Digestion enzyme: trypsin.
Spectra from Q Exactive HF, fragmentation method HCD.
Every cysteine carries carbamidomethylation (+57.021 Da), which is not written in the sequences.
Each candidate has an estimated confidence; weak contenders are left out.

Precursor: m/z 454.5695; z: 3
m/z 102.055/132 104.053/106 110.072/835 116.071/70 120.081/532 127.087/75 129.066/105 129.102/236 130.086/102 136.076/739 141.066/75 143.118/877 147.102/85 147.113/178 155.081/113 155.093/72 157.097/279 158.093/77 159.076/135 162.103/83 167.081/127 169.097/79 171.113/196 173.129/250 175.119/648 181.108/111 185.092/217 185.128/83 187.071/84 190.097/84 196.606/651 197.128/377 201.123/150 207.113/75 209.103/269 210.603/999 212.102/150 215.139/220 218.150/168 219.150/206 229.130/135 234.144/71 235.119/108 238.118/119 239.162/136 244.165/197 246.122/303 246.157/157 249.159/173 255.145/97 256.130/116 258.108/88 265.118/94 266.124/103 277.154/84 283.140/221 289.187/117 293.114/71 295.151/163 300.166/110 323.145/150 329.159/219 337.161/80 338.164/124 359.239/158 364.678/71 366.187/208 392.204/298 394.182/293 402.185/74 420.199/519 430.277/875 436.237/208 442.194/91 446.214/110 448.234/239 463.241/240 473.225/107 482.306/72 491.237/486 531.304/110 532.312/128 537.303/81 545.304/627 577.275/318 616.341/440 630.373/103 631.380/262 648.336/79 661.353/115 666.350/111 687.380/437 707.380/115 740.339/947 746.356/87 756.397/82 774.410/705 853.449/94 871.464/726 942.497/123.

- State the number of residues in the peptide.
  The peptide is 15 residues long.

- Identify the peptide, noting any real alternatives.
  1. PGGAHAPSAADALAR, probability 99%

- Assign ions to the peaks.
  175.119 (y1), 246.157 (y2), 359.239 (y3), 430.277 (y4), 545.304 (y5), 616.341 (y6), 687.380 (y7), 774.410 (y8), 871.464 (y9), 436.237 (y9^2+), 942.497 (y10), 155.081 (b2), 212.102 (b3), 283.140 (b4), 420.199 (b5), 210.603 (b5^2+), 491.237 (b6), 246.122 (b6^2+), 338.164 (b8^2+), 746.356 (b9), 158.093 (y1-NH3), 229.130 (y2-NH3), 756.397 (y8-H2O), 853.449 (y9-H2O), 463.241 (y10-NH3^2+), 402.185 (b5-H2O), 473.225 (b6-H2O), 329.159 (b8-H2O^2+), 364.678 (b9-H2O^2+), 127.087 (a2), 255.145 (a4), 392.204 (a5), 129.066 (internal GA), 141.066 (internal SA-H2O), 157.097 (internal PS-CO), 159.076 (internal SA), 167.081 (internal PS-H2O), 169.097 (internal AP), 181.108 (internal AH-CO), 185.092 (internal PS), 185.128 (internal AL), 187.071 (internal AD), 209.103 (internal AH), 238.118 (internal APS-H2O), 256.130 (internal APS), 258.108 (internal AAD), 266.124 (internal GAH), 323.145 (internal GGAH), 337.161 (internal GAHA), 442.194 (internal PSAAD), 110.072 (Imm-H)

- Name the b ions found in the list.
  b2, b3, b4, b5, b6, b8 and b9.

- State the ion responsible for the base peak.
  m/z 210.603 is b5^2+: the first 5 residues (PGGAH), charge 2+.